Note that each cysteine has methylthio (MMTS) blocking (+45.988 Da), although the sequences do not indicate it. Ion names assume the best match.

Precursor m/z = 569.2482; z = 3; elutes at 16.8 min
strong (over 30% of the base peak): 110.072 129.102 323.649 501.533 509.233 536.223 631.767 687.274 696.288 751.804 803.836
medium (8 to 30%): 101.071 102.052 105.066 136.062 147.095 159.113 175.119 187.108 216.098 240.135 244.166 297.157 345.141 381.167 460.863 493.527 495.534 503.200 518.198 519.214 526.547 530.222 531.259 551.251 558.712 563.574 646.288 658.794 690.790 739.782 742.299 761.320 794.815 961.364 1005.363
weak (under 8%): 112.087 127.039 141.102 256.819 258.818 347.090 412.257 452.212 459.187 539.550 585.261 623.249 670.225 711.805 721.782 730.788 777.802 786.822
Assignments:
y3 452.212
y4 509.233
y5 646.288
y5++ 323.649
y6 761.320
y6++ 381.167
y8++ 503.200
y10++ 631.767
y11++ 696.288
y13++ 803.836
y13+++ 536.223
b2 187.108
y1-H2O 129.102
y9-H2O++ 558.712
y10-NH3++ 623.249
y11-H2O++ 687.274
y12-NH3++ 751.804
b3-H2O 297.157
a2 159.113
precursor-NH3+++ 563.574
int SQ 216.098
int SQE 345.141
imm. Q 101.071
imm. H 110.072
imm. R-NH3 112.087
First choice: VSQEKEEDDHGCRK [very strong, 99%]
Modified residues: only the fixed ones; Matched intensity: 60%; From protein: C-type mannose receptor 2 (MRC2, A0A8V0ZTV9); Species: Gallus gallus; Precursor neutral mass: 1704.723 Da; Order not shown by the fragments: K5-E6, E7-D8, C12-K14

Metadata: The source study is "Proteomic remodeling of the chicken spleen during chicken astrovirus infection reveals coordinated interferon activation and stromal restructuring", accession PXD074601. The origin of the sample is Gallus gallus. The sample: strain: specific-pathogen-free White Leghorn; material: spleen; time: 4 days post-infection. Proteins were cut into peptides with trypsin. The spectra were recorded on Q Exactive.